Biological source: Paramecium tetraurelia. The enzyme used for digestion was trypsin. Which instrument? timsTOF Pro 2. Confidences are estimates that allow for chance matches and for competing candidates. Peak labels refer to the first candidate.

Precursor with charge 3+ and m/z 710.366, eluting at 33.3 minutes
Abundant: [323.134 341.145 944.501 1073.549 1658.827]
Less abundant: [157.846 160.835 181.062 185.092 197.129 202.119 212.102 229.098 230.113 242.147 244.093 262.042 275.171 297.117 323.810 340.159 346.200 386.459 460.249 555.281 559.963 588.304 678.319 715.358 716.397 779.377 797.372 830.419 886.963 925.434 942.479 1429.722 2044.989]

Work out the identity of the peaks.
a2 = 202.119, b2-H2O = 212.102, b2 = 230.113, QL internal = 242.147, QD internal = 244.093, y2 = 275.171, b3-H2O = 340.159, b3-NH3 = 341.145, y3 = 346.200, y4 = 460.249, b5-NH3 = 555.281, y5 = 588.304, y12(2+) = 715.358, y6 = 716.397, y13(2+) = 779.377, b7-H2O = 797.372, b8-H2O = 925.434, y8 = 944.501, y9 = 1073.549, y12 = 1429.722, y14 = 1658.827

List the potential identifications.
QTQLTQDQIQ[Deamidated]EVKQNAQK
Est. probability: 0.98

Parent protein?
PiggyBac transposable element-derived protein domain-containing protein (GSPATT00012475001, A0D1N4), residues 699 to 716.

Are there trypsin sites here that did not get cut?
Cleavage did not occur after K13; the total is 1.

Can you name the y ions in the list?
y2, y3, y4, y5, y6, y8, y9, y12, y13 and y14.